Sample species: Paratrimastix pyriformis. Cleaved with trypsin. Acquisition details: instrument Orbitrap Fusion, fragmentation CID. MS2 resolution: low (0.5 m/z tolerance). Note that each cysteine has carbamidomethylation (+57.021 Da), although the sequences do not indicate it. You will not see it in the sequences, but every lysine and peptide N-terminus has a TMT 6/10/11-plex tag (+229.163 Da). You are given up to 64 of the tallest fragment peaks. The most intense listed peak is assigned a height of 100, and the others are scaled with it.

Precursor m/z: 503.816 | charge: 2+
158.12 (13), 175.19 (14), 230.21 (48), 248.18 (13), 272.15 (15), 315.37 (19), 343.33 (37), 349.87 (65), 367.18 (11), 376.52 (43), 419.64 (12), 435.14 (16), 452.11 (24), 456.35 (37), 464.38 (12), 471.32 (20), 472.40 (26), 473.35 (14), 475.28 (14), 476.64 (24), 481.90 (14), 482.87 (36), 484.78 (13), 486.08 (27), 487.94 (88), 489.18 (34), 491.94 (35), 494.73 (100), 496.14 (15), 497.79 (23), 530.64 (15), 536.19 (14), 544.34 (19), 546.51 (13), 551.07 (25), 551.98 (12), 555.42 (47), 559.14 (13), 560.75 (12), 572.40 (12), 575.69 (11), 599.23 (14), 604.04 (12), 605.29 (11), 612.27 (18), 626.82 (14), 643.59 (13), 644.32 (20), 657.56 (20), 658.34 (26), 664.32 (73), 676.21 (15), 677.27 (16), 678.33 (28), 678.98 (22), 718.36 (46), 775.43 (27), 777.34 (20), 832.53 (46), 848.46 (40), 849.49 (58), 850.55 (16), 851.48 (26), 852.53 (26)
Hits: {"LLVYGGR": "confident, 99%"}
Modified residues: only the fixed ones | Elemental formula: C44[13C]4H80N11[15N]O11 | Intensity explained: 30% | Cleavages seen: 6 of 6 | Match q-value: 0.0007
Interpreted peaks:
158.12 13 y1-NH3
175.19 14 y1
230.21 48 ?
248.18 13 ?
272.15 15 y3-NH3
315.37 19 ?
343.33 37 b1
349.87 65 ?
367.18 11 ?
376.52 43 ?
419.64 12 ?
435.14 16 y4-NH3
452.11 24 y4
456.35 37 b2
464.38 12 ?
471.32 20 ?
472.40 26 ?
473.35 14 ?
475.28 14 ?
476.64 24 ?
481.90 14 ?
482.87 36 ?
484.78 13 ?
486.08 27 ?
487.94 88 ?
489.18 34 ?
491.94 35 ?
494.73 100 parent-H2O 2+
496.14 15 ?
497.79 23 ?
530.64 15 ?
536.19 14 ?
544.34 19 ?
546.51 13 ?
551.07 25 ?
551.98 12 ?
555.42 47 b3
559.14 13 ?
560.75 12 ?
572.40 12 ?
575.69 11 ?
599.23 14 ?
604.04 12 ?
605.29 11 ?
612.27 18 ?
626.82 14 ?
643.59 13 ?
644.32 20 ?
657.56 20 ?
658.34 26 ?
664.32 73 y6
676.21 15 ?
677.27 16 ?
678.33 28 ?
678.98 22 ?
718.36 46 b4
775.43 27 b5
777.34 20 ?
832.53 46 b6
848.46 40 ?
849.49 58 ?
850.55 16 ?
851.48 26 ?
852.53 26 ?